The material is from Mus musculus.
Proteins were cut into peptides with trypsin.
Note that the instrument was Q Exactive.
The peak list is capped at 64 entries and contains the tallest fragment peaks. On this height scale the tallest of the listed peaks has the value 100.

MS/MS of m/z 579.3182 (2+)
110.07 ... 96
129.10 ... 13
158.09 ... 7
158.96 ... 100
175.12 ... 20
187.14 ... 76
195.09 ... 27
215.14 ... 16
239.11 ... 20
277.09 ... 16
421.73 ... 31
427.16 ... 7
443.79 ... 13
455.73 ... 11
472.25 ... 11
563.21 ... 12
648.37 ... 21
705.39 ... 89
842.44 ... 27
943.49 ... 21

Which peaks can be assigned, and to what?
  110.07 immonium H
  705.39 y7
  187.14 a2
  421.73 y8 2+
  842.44 y8
  195.09 internal-HG
  648.37 y6
  943.49 y9
  239.11 internal-TH
  175.12 y1
  215.14 b2
  472.25 y9 2+
  158.09 y1-NH3

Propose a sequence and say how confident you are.
TLTHGSVVSTR
Assignment confidence: very strong

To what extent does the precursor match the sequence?
Compared with the calculated m/z (579.3173), the error amounts to +1.6 ppm.